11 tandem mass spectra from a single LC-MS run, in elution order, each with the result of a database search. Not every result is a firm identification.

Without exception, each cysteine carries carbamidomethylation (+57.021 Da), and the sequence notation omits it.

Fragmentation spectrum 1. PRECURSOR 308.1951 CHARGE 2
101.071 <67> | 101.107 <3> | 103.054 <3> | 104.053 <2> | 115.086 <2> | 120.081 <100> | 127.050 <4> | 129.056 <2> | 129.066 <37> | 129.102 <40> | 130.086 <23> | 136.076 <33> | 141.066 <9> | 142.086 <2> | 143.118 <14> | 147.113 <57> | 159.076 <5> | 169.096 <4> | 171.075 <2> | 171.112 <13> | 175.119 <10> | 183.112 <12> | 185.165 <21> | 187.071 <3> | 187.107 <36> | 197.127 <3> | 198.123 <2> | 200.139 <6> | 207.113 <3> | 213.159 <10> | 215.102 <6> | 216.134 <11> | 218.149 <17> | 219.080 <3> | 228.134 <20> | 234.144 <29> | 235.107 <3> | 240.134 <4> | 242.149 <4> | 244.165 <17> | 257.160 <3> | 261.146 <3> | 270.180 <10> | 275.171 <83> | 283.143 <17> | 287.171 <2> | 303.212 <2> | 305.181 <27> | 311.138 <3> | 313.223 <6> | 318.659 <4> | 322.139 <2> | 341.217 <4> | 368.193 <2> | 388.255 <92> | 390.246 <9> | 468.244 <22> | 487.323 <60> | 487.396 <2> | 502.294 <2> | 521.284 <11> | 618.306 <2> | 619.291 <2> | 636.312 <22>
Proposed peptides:
  GAVLGAK | 40%
  GAVIGAK | 40%
  other | 20%
I/L variants: identical fragment masses.
Neutral mass: 614.376 Da
Fragment matches, assuming the first: 101.071 -> a2, 101.107 -> imm(K), 129.066 -> b2, 129.102 -> y1-H2O, 130.086 -> y1-NH3, 143.118 -> internal AV-CO, 147.113 -> y1, 171.112 -> internal AV, 185.165 -> internal VL-CO, 200.139 -> a3, 213.159 -> internal VL, 218.149 -> y2, 228.134 -> b3, 242.149 -> internal LGA, 244.165 -> y5++, 257.160 -> y3-H2O, 270.180 -> internal VLG, 275.171 -> y3, 313.223 -> a4, 341.217 -> b4, 388.255 -> y4, 487.323 -> y5

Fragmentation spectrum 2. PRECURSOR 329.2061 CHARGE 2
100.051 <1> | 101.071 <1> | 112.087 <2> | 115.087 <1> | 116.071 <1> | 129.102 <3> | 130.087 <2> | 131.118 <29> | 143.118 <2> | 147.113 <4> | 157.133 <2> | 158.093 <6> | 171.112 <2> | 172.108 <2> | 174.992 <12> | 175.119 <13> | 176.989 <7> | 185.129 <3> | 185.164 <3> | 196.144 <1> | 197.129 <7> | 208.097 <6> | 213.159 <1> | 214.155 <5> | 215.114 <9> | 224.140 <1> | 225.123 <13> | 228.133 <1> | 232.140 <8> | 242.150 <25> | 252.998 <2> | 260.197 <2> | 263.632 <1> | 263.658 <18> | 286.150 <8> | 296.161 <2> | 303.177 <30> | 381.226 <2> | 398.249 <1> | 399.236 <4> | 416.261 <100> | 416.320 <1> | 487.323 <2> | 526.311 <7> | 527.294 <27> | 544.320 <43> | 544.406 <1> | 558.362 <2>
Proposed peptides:
  LAGIAGR | 70%
  GLALAGR | 20%
Different peptides fit this precursor.
Neutral mass: 656.398 Da
Fragment matches, assuming the first: 112.087 -> imm(R-NH3), 143.118 -> internal GI-CO, 157.133 -> a2, 158.093 -> y1-NH3, 171.112 -> internal GI, 175.119 -> y1, 185.129 -> b2, 214.155 -> a3, 215.114 -> y2-NH3, 224.140 -> b3-H2O, 232.140 -> y2, 242.150 -> b3, 286.150 -> y3-NH3, 303.177 -> y3, 398.249 -> y4-H2O, 399.236 -> y4-NH3, 416.261 -> y4, 527.294 -> y6-NH3, 544.320 -> y6

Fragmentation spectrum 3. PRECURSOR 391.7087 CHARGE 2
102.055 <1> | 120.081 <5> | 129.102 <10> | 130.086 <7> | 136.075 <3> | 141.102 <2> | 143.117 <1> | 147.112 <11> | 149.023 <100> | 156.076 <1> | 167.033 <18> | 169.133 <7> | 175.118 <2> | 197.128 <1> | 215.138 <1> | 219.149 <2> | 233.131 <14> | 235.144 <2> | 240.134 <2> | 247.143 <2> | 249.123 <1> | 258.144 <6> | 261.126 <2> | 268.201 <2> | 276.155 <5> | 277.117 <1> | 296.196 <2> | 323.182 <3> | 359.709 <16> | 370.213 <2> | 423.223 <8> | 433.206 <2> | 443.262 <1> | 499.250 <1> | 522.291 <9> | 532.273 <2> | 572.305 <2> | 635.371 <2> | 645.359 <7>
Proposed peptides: unidentified
Neutral mass: 781.403 Da

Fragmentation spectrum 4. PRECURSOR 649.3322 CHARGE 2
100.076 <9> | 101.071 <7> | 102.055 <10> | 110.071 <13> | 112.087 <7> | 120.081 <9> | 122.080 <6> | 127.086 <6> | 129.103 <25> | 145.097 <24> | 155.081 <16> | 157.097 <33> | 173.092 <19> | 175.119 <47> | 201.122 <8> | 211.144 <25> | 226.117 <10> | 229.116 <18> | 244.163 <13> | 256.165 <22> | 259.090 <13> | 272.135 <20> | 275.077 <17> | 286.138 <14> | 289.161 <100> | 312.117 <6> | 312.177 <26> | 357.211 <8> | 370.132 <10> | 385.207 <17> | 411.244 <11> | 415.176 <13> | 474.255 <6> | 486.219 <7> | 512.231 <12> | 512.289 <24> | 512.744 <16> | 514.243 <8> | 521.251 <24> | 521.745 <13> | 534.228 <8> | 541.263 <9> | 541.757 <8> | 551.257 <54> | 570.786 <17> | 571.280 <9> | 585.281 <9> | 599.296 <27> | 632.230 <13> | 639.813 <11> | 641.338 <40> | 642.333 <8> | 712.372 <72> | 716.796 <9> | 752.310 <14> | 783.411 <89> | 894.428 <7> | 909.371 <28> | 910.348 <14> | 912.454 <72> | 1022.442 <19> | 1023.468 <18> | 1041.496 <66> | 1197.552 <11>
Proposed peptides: not identified
Neutral mass: 1296.650 Da
Seems to contain ions of: VGVEEAAETVHR [z=2] - 157.097 -> b2, 175.119 -> y1, 256.165 -> b3, 312.177 -> y2, 385.207 -> b4, 411.244 -> y3, 641.338 -> y5, 712.372 -> y6, 783.411 -> y7, 912.454 -> y8, 1041.496 -> y9

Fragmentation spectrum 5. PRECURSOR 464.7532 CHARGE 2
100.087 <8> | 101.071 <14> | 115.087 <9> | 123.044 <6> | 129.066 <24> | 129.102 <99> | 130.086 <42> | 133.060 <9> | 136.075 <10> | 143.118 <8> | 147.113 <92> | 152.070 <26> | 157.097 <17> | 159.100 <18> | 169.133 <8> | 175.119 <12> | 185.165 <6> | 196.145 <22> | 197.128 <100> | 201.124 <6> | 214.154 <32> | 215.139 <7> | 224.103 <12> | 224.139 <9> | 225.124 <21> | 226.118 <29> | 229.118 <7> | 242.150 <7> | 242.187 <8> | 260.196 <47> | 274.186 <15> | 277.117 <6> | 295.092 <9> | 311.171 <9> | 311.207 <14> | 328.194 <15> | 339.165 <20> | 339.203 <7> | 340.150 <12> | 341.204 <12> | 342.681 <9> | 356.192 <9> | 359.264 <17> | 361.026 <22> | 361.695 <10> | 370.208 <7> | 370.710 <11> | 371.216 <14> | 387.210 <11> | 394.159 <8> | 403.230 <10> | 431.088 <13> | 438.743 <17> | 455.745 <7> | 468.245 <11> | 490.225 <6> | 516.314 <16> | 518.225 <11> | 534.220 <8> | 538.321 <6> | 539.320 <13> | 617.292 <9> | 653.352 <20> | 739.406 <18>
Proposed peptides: no reliable match
Neutral mass: 927.492 Da

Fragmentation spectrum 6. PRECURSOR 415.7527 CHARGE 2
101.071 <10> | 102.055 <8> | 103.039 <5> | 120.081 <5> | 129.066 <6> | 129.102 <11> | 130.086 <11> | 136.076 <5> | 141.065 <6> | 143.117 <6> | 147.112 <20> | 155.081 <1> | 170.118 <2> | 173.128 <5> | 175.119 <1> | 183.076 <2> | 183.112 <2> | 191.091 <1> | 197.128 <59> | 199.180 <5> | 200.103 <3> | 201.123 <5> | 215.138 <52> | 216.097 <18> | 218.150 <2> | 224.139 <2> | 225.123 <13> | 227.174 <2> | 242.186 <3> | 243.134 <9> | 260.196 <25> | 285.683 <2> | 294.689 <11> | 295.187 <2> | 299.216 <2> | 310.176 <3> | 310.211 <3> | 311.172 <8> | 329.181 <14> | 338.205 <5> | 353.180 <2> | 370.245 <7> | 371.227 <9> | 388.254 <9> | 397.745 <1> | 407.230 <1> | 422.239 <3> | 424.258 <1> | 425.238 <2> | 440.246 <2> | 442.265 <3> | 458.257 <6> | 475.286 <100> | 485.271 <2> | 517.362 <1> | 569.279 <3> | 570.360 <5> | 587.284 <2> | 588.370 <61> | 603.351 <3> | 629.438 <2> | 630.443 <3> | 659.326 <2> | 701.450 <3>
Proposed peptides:
  ELLSQLK | 98%
Precursor mass error: -0.1 ppm; Neutral mass: 829.491 Da
Fragment matches: 101.071 -> imm(Q), 102.055 -> a1, 129.102 -> y1-H2O, 130.086 -> y1-NH3, 147.112 -> y1, 173.128 -> internal LS-CO, 183.112 -> internal LS-H2O, 199.180 -> internal LL-CO, 201.123 -> internal LS, 215.138 -> a2, 216.097 -> internal SQ, 225.123 -> b2-H2O, 227.174 -> internal LL, 242.186 -> y2-H2O, 243.134 -> b2, 260.196 -> y2, 285.683 -> y5-H2O++, 294.689 -> y5++, 311.172 -> internal LSQ-H2O, 329.181 -> internal LSQ, 338.205 -> b3-H2O, 370.245 -> y3-H2O, 371.227 -> y3-NH3, 388.254 -> y3, 425.238 -> b4-H2O, 442.265 -> internal LLSQ, 458.257 -> y4-NH3, 475.286 -> y4, 570.360 -> y5-H2O, 588.370 -> y5, 701.450 -> y6

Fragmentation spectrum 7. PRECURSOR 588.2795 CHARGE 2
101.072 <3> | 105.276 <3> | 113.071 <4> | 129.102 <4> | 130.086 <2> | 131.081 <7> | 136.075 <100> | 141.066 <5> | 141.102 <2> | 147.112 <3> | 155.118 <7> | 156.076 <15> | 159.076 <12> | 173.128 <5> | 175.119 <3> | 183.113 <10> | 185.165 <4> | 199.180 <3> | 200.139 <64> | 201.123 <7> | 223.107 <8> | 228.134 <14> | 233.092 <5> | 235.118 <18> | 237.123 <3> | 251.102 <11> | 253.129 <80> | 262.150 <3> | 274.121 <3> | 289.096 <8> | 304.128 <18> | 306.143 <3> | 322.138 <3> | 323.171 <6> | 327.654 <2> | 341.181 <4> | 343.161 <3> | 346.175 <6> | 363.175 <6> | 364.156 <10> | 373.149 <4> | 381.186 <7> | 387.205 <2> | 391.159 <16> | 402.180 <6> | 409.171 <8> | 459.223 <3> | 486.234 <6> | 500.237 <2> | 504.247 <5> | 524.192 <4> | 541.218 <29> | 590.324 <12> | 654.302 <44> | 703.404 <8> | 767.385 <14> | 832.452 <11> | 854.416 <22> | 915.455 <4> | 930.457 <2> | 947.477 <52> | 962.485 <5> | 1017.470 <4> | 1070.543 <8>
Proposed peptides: unassigned
Neutral mass: 1174.544 Da

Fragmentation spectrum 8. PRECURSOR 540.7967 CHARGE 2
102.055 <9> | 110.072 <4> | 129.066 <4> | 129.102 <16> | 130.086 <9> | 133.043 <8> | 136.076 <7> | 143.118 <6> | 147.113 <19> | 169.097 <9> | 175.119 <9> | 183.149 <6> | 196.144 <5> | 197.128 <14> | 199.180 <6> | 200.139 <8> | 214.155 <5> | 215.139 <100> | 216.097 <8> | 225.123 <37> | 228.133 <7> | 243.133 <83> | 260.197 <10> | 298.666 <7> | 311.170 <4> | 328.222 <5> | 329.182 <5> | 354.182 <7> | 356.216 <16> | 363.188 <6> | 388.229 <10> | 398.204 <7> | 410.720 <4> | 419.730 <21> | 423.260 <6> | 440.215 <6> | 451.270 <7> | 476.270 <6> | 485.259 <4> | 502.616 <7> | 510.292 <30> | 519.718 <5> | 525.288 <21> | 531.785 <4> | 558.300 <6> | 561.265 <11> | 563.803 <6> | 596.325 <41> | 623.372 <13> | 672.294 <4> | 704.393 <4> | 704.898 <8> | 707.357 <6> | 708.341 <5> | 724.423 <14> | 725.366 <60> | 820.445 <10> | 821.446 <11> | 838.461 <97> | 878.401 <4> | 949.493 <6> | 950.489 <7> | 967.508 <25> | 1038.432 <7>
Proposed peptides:
  [Acetyl]-SILEAHNVR | 85%
  LENTISYIK | 5%
Different peptides fit this precursor.
Precursor mass error: +6.0 ppm; Neutral mass: 1079.579 Da
Fragment matches, assuming the first: 102.055 -> a1, 110.072 -> imm(H), 175.119 -> y1, 215.139 -> a2, 225.123 -> b2-H2O, 243.133 -> b2, 298.666 -> y5++, 328.222 -> a3, 354.182 -> y6-H2O++, 356.216 -> b3, 363.188 -> y6++, 388.229 -> y3, 410.720 -> y7-H2O++, 419.730 -> y7++, 476.270 -> y8++, 485.259 -> b4, 525.288 -> y4, 531.785 -> precursor-H2O++, 596.325 -> y5, 707.357 -> y6-H2O, 708.341 -> y6-NH3, 725.366 -> y6, 820.445 -> y7-H2O

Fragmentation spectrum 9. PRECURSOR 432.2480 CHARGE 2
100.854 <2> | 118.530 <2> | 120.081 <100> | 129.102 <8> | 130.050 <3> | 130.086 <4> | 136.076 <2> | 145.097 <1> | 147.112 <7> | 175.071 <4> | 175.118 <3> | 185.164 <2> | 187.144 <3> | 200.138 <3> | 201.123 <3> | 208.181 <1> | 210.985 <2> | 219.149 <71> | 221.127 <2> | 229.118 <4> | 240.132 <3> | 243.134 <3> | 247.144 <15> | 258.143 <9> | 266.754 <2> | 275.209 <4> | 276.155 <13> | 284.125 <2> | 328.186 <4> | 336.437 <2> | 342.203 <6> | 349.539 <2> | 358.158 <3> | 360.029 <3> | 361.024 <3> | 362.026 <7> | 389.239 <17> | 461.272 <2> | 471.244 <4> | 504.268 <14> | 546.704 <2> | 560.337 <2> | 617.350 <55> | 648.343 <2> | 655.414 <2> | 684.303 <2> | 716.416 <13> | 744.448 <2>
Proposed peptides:
  FVIDIEK | 98%
Precursor mass error: +1.7 ppm; Neutral mass: 862.481 Da
Fragment matches: 120.081 -> imm(F), 129.102 -> y1-H2O, 130.086 -> y1-NH3, 147.112 -> y1, 201.123 -> internal ID-CO, 219.149 -> a2, 229.118 -> internal ID, 243.134 -> internal IE, 247.144 -> b2, 258.143 -> y2-H2O, 276.155 -> y2, 328.186 -> internal VID, 342.203 -> internal IDI, 358.158 -> internal DIE, 389.239 -> y3, 471.244 -> internal IDIE, 504.268 -> y4, 617.350 -> y5, 716.416 -> y6

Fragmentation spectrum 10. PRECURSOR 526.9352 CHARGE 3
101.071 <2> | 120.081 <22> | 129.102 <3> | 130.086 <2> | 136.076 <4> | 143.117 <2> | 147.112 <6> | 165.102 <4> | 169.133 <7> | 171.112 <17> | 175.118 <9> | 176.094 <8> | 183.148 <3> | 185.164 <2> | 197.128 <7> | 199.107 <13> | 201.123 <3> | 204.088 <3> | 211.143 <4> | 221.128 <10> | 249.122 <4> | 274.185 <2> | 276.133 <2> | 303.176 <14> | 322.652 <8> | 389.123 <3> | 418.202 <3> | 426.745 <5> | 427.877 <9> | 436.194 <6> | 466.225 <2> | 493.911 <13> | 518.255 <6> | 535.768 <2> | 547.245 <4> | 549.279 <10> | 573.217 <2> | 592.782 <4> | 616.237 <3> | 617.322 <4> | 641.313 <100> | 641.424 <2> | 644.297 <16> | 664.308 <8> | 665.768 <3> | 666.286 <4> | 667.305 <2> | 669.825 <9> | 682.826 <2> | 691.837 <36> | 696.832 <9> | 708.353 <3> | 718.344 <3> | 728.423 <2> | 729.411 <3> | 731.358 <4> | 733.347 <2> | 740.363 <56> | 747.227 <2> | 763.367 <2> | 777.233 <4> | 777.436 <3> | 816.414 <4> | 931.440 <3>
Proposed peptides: no reliable match
Neutral mass: 1577.784 Da

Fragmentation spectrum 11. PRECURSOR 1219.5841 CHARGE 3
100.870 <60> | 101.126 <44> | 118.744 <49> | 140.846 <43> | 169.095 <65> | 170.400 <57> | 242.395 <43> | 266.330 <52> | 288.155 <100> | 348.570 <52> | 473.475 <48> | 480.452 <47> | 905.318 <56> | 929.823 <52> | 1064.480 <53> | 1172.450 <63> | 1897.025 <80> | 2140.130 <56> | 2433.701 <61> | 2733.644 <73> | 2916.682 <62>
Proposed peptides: unassigned
Neutral mass: 3655.730 Da

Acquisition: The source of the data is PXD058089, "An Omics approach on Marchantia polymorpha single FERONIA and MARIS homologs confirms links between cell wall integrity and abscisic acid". Sampled organism(s): Marchantia polymorpha. Experimental condition: run type: fraction series; material: thallus with rhizoids; pooled conditions: Tak-1, Tak-2, Mpfer-1, Mpmri-1; extract: strong cation exchange fractionation; fraction: SCX fraction 6. The proteins underwent trypsin digestion. Mass spectrometer: Q Exactive Plus. Fragmentation method: HCD.